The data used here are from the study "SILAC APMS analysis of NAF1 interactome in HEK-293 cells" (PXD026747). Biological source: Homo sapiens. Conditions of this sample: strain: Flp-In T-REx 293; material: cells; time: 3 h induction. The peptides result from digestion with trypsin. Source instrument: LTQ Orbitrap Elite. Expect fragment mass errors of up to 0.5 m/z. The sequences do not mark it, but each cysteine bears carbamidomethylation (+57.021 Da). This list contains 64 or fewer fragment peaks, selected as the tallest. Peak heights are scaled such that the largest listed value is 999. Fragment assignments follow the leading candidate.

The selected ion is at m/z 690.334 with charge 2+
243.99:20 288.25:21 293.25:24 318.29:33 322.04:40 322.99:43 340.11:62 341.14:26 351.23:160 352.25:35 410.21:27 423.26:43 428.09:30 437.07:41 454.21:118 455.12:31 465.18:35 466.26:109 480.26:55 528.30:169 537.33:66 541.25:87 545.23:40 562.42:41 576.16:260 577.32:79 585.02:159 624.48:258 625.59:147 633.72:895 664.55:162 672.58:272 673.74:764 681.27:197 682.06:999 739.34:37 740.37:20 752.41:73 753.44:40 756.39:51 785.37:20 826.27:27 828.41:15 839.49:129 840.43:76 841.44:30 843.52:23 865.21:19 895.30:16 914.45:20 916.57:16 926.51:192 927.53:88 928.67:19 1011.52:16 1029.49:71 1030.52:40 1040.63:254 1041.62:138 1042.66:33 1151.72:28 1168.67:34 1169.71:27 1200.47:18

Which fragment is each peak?
y12(2+) (633.72); y6 or y12-H2O(2+) (624.48); y10 (1040.63); precursor-H2O(2+) (681.27); y9 (926.51); y3 (351.23); y11(2+) (585.02); y10 M+1 (1041.62); y8 (839.49); b4 (454.21); y4 (466.26); y9 M+1 (927.53); b5 (541.25); y8 M+1 (840.43); y7 (752.41); b10 (1029.49); y5 (537.33); b3 (340.11); b7 (756.39); b4-NH3 (437.07); b10 M+1 (1030.52); y7 M+1 (753.44); b7-NH3 (739.34); y3 M+1 (352.25); y11 (1168.67); b4 M+1 (455.12); b8-NH3 (826.27); y11 M+1 (1169.71); b8 (843.52); b9 (914.45); b7-NH3 M+1 (740.37); b10-H2O (1011.52)

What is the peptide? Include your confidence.
NPQNSSQSADGLR[+6.0201] - 99%